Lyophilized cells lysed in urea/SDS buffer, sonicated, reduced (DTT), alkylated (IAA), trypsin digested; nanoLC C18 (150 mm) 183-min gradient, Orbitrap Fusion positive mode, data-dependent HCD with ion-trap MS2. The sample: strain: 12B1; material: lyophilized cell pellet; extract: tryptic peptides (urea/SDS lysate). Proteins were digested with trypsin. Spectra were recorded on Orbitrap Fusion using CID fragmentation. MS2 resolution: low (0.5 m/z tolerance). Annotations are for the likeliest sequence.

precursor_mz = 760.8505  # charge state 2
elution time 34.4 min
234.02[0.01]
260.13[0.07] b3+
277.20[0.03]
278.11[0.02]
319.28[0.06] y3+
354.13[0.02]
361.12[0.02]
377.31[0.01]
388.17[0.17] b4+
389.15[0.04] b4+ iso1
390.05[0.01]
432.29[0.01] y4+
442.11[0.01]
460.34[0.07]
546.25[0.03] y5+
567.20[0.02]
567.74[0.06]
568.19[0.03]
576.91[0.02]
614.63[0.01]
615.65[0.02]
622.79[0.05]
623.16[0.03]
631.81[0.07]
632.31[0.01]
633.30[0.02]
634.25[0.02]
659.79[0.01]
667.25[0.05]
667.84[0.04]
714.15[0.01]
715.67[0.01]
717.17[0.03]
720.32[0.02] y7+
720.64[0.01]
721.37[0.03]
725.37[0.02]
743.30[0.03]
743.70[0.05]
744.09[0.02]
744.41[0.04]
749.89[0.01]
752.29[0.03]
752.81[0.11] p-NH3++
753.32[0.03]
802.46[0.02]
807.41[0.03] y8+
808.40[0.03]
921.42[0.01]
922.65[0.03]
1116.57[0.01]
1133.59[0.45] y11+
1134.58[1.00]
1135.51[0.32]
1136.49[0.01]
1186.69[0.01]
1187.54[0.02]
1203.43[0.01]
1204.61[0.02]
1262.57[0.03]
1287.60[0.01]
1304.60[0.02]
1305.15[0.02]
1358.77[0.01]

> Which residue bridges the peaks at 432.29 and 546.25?
Observed difference: 113.96. Matching residue: asparagine (N). Residue mass: 114.04.

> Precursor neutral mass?
(m/z − 1.00728) × 2 = 1519.686 Da.

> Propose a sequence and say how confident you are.
GMAQPDNSSSNLTAK (prob. 0.99)

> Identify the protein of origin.
cGMP-dependent protein kinase (AB1Y20_004372, A0AB34IWC7), residues 185 to 199.

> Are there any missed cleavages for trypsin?
No missed cleavages.

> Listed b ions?
b3 and b4.

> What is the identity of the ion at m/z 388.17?
m/z 388.17 is b4+: the first 4 residues (GMAQ), charge 1+.